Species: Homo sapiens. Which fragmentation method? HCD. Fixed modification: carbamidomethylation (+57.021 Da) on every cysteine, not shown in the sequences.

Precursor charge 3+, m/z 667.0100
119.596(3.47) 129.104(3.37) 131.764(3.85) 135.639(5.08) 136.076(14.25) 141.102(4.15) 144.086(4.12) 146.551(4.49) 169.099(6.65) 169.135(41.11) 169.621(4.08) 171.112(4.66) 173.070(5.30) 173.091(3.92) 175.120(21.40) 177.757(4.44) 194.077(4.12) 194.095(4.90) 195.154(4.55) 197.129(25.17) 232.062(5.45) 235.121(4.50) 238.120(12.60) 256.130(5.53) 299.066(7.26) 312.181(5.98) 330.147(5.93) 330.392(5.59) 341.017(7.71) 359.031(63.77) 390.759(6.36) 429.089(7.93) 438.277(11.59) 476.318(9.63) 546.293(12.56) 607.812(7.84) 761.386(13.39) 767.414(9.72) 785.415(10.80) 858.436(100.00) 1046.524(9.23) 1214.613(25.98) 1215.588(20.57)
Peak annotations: 175.120: y1 +R | 312.181: y2 +H | 546.293: y4 +PH | 761.386: y7 +GAS | 858.436: y8 +P | 1046.524: y10 +ST | 1214.613: y12 +PA | 607.812: y12++ | 197.129: b2 +PV | 438.277: b5 +LGA | 785.415: b8 +PSY | 767.414: b8-H2O | 169.135: a2 | 141.102: internal AP-CO | 169.099: internal AP | 171.112: internal LG | 235.121: internal PH | 238.120: internal APS-H2O | 256.130: internal APS | 136.076: immonium Y
Matches:
1) PVLGAPSYPASTPGASPHHR - 0.90
Modified residues: none
Chemical formula: C89H135N27O26
Theoretical neutral mass: 1998.0072 Da
Share of listed intensity explained: 64%
Protein's organism: Homo sapiens
Measured neutral mass: 1998.008 Da
Residues the ladder does not order: P1-V2, L3-A5, P6-Y8, P9-A10, S11-T12, G14-S16, P17-H18